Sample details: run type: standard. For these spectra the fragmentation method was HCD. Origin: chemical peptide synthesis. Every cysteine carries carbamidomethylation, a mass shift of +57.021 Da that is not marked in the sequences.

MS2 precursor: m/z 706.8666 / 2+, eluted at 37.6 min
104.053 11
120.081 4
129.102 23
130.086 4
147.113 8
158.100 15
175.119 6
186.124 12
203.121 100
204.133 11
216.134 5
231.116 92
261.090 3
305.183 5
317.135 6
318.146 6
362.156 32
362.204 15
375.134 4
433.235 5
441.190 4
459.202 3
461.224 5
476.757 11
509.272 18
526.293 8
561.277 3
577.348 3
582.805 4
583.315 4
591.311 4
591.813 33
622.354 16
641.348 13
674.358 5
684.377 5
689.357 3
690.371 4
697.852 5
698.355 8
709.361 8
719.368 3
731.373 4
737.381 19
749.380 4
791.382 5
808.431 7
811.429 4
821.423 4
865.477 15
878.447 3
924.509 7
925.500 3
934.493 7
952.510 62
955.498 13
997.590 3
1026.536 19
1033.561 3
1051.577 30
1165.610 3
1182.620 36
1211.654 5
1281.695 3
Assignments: y1 147.113; y2 204.133; y3 305.183; y4 362.204; y5 509.272; y6 622.354; y7 737.381; y8 865.477; y9 952.510; y9 2+ 476.757; y10 1051.577; y10 2+ 526.293; y11 1182.620; y11 2+ 591.813; y12 1281.695; y12 2+ 641.348; b2 231.116; b3 362.156; b4 461.224; b7 791.382; y1-H2O 129.102; y1-NH3 130.086; y2-H2O 186.124; y7-H2O 719.368; y9-H2O 934.493; y10-H2O 1033.561; y11-H2O 2+ 582.805; a2 203.121; precursor-NH3 2+ 698.355; int. SK 216.134; int. MVS 318.146; imm. M 104.053; imm. F 120.081
Match: MVMVSKDLFGTGK
Probability correct: 99%
Not ruled out: none
Monoisotopic mass: 1411.7203 Da | Bonds covered: 12 of 12 | Precursor neutral mass: 1411.719 Da | Residues whose order the peaks leave open: none